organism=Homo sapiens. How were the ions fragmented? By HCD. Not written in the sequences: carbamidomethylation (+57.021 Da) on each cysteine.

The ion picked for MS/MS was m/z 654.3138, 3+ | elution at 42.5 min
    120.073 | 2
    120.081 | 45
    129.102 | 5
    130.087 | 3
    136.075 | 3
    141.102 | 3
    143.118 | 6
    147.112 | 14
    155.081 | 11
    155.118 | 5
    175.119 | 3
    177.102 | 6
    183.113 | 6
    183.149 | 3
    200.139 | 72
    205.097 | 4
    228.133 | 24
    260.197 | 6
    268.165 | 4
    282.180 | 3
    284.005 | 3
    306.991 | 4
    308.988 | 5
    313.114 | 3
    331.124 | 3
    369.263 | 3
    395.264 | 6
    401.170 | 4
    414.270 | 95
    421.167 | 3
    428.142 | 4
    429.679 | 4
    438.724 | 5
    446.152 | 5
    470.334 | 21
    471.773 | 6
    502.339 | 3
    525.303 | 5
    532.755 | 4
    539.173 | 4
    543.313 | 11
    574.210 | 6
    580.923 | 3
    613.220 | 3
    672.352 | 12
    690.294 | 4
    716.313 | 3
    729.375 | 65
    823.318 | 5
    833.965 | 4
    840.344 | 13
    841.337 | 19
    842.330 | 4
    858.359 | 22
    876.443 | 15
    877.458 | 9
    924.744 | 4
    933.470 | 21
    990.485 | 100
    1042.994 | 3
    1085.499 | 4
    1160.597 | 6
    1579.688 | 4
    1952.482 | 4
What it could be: {"(+43.01)-IGWGTDQGIGGFGEEPGIK": "highly likely"}
PTMs: carbamylation on the N-terminus | Monoisotopic mass: 1959.9327 Da | Mass error: -6.7 ppm | Matched intensity: 63% | Backbone bonds with an ion: 10 of 18 | Protein match: Immediate early response 3-interacting protein 1 (IER3IP1, Q9Y5U9) | Taxon: Homo sapiens
Assigned peaks: F immonium at 120.081, a1+ at 129.102, y1-NH3+ at 130.087, y1+ at 147.112, int(PG) at 155.081, int(GF-CO) at 177.102, int(GF) at 205.097, int(GIG) at 228.133, y2+ at 260.197, int(PGI) at 268.165, y4+ at 414.270, y8++ at 438.724, y5-H2O+ at 525.303, y5+ at 543.313, y6+ at 672.352, y7+ at 729.375, b8-NH3+ at 841.337, y8+ at 876.443, y9+ at 933.470, y10+ at 990.485, b11+ at 1085.499, y12+ at 1160.597